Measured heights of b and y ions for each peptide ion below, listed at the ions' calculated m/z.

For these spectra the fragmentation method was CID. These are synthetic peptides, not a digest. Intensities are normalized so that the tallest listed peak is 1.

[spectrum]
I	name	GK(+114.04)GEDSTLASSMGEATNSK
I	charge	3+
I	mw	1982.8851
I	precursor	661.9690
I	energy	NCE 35
m/z                Relative intensity assignment
========================================================
234.14             0.050              y2
243.62             0.010              b4++
260.64             0.010              y5++
300.17             0.030              b2
301.13             0.010              b5++
348.19             0.240              y3
419.19             0.050              y8++
449.24             0.260              y4
451.71             0.050              b8++
462.71             0.040              y9++
486.23             0.030              b4
487.23             0.170              b9++
506.22             0.060              y10++
520.27             0.210              y5
530.75             0.090              b10++
541.74             0.090              y11++
574.26             0.220              b11++
598.28             0.060              y12++
601.26             0.040              b5
639.79             0.650              b12++
649.32             0.180              y6
688.29             0.110              b6
706.34             1.000              y7
732.82             0.240              b14++
749.84             0.020              y15++
768.34             0.260              b15++
789.34             0.060              b7
814.36             0.040              y16++
818.86             0.180              b16++
837.38             0.220              y8
842.87             0.020              y17++
875.88             0.200              b17++
902.42             0.110              b8
919.40             0.100              b18++
924.41             0.100              y9
963.94             0.010              y18++
973.46             0.080              b9
1011.44            0.110              y10
1060.49            0.030              b10
1082.48            0.050              y11
1147.52            0.030              b11

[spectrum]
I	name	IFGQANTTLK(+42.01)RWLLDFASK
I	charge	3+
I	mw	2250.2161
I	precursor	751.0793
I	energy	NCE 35
m/z                Relative intensity assignment
========================================================
234.14             0.020              y2
261.16             0.120              b2
318.18             0.020              b3
446.24             0.040              b4
452.25             0.130              y4
517.28             0.030              b5
567.28             0.030              y5
568.32             0.050              y9++
631.32             0.010              b6
636.86             0.030              b11++
653.37             0.060              y10++
680.36             0.090              y6
709.91             0.050              y11++
729.90             0.030              b12++
760.44             0.040              y12++
786.44             0.030              b13++
793.45             0.040              y7
810.96             0.040              y13++
842.98             0.020              b14++
867.98             0.170              y14++
900.49             0.030              b15++
903.50             0.290              y15++
967.53             0.070              y16++
979.52             0.030              y8
996.04             1.000              y17++
1009.55            0.010              b17++
1053.06            0.010              b18++
1069.57            0.420              y18++
1116.60            0.010              b10

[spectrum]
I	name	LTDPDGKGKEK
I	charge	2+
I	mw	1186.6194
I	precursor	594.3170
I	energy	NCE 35
m/z                Relative intensity assignment
========================================================
215.14             0.061              b2
276.16             0.045              y2
323.70             0.030              y6++
330.17             0.151              b3
381.21             0.030              y7++
392.70             0.076              b8++
404.25             0.061              y3
427.22             0.045              b4
429.74             1.000              y8++
456.74             0.045              b9++
461.27             0.121              y4
487.25             0.424              y9++
521.26             0.167              b10++
537.77             0.318              y10++
542.25             0.212              b5
599.27             0.030              b6
646.39             0.288              y6
727.36             0.061              b7
761.42             0.091              y7
784.38             0.061              b8
858.47             0.758              y8
912.48             0.076              b9
973.49             0.151              y9
1041.52            0.212              b10
1074.54            0.030              y10

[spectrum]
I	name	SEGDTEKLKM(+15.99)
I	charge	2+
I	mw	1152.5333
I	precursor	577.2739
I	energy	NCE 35
m/z                Relative intensity assignment
========================================================
166.05             0.050              y1
217.08             0.200              b2
274.10             0.040              b3
294.15             0.090              y2
383.21             0.080              y6++
389.13             0.150              b4
407.23             0.110              y3
430.70             0.020              b8++
440.73             0.020              y7++
469.24             1.000              y8++
490.18             0.070              b5
494.75             0.010              b9++
533.76             0.090              y9++
535.33             0.180              y4
619.22             0.150              b6
664.37             0.080              y5
747.32             0.060              b7
765.42             0.280              y6
860.40             0.180              b8
880.44             0.030              y7
937.47             0.240              y8
988.49             0.390              b9

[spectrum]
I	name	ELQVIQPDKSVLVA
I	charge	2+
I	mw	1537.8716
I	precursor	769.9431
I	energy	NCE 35
m/z                Relative intensity assignment
========================================================
302.21             0.010              y3
371.19             0.020              b3
470.26             0.040              b4
569.81             0.020              b10++
583.34             0.100              b5
619.34             0.090              b11++
648.88             0.010              y12++
675.89             0.610              b12++
705.42             0.010              y13++
711.40             0.200              b6
725.42             1.000              b13++
731.43             0.010              y7
828.48             0.070              y8
956.54             0.030              y9
1069.63            0.020              y10
1237.68            0.090              b11
1350.76            0.080              b12

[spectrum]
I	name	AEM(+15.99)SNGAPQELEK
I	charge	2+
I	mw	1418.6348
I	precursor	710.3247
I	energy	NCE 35
m/z                Relative intensity assignment
========================================================
276.16             0.060              y2
348.12             0.040              b3
389.24             0.070              y3
435.15             0.020              b4
518.28             0.060              y4
549.20             0.100              b5
606.22             0.060              b6
610.28             0.210              y11++
646.34             0.020              y5
677.26             0.260              b7
743.39             1.000              y6
814.43             0.130              y7
871.45             0.320              y8
902.37             0.030              b9
985.49             0.080              y9
1031.41            0.040              b10
1072.53            0.140              y10
1144.49            0.070              b11
1219.56            0.010              y11
1273.54            0.090              b12

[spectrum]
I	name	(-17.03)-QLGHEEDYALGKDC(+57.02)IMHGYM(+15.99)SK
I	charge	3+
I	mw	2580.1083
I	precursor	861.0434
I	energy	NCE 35
m/z                Relative intensity assignment
========================================================
272.63             0.030              y4++
274.63             0.020              b5++
282.14             0.020              b3
301.14             0.040              y5++
339.15             0.050              b6++
369.67             0.030              y6++
381.18             0.100              y3
396.66             0.040              b7++
419.20             0.430              b4
435.19             0.020              y7++
478.19             0.020              b8++
491.73             0.030              y8++
513.71             0.050              b9++
544.24             0.140              y4
548.25             0.470              b5
570.25             0.100              b10++
571.74             0.250              y9++
598.76             0.070              b11++
601.27             0.580              y5
629.26             0.220              y10++
662.81             0.060              b12++
677.29             0.410              b6
693.30             0.150              y11++
720.33             0.490              b13++
721.81             0.470              y12++
738.32             0.610              y6
778.36             0.180              y13++
792.32             1.000              b7
800.34             0.210              b14++
813.88             0.210              y14++
869.36             0.230              y7
895.41             0.900              y15++
922.40             0.110              b16++
952.92             0.280              y16++
955.38             0.590              b8
982.45             0.270              y8
990.93             0.780              b17++
1017.44            0.740              y17++
1019.44            0.210              b18++
1026.42            1.000              b9
1081.96            0.790              y18++
1100.97            0.150              b19++
1139.50            0.710              b10
1142.48            0.340              y9
1150.49            0.060              y19++
1174.49            0.280              b20++
1179.00            0.060              y20++
1196.52            0.320              b11
1218.01            0.120              b21++
1235.55            0.050              y21++
1257.51            0.270              y10
1324.62            0.130              b12
1385.60            0.020              y11
1439.64            0.120              b13
1442.62            0.080              y12
1843.80            0.030              b16

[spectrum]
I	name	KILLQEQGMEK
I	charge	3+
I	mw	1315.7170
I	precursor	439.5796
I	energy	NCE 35
m/z                Relative intensity assignment
========================================================
147.11             0.055              y1
232.61             0.014              y4++
234.68             0.068              b4++
242.19             0.274              b2
276.16             0.123              y2
296.64             0.178              y5++
298.71             0.877              b5++
355.27             0.589              b3
361.16             0.205              y6++
363.23             0.507              b6++
407.20             0.151              y3
425.19             0.370              y7++
427.26             1.000              b7++
455.77             0.082              b8++
464.22             1.000              y4
468.35             0.794              b4
481.73             0.438              y8++
521.29             0.137              b9++
538.28             0.616              y9++
585.81             0.301              b10++
592.28             0.616              y5
594.82             0.192              y10++
596.41             0.301              b5
721.32             0.753              y6
725.46             0.151              b6
849.38             0.014              y7

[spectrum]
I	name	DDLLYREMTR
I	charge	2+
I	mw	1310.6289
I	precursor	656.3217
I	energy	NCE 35
m/z                Relative intensity assignment
========================================================
344.15             0.030              b3
407.21             0.050              y3
484.75             0.010              y7++
536.25             0.030              y4
541.29             1.000              y8++
598.81             0.510              y9++
620.29             0.030              b5
776.39             0.020              b6
905.44             0.040              b7
1036.48            0.020              b8
1137.52            0.030              b9